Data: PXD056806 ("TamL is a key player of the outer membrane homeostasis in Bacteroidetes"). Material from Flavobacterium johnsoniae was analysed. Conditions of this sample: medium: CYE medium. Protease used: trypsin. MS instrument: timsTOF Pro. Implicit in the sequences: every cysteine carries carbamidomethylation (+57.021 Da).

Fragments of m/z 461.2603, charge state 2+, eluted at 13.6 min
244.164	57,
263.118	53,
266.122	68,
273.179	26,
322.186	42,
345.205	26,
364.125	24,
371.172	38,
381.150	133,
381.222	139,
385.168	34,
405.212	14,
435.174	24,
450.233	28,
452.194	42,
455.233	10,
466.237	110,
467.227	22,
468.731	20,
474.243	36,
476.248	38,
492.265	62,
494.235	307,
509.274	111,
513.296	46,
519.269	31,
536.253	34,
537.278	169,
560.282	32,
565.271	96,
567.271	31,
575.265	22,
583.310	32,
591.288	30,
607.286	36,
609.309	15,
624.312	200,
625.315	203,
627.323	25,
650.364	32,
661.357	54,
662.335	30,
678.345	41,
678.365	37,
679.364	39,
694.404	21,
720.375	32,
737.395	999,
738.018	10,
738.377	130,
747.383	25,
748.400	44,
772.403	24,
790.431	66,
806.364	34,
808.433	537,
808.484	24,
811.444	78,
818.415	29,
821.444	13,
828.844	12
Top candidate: LALDQHPK
ID confidence: secure
PTMs: none | Molecular formula: C41H68N12O12 | Calculated mass: 920.5080 Da | Share of listed intensity explained: 58% | Measured neutral mass: 920.506 Da | Residues the ladder does not order: P7-K8
Fragment assignments:
737.395 → y6
808.433 → y7
494.235 → internal LDQH
624.312 → y5
381.222 → y3
381.150 → internal DQH
509.274 → y4
790.431 → y7-H2O
492.265 → y4-NH3
244.164 → y2
678.365 → b6
607.286 → y5-NH3
650.364 → a6
720.375 → y6-NH3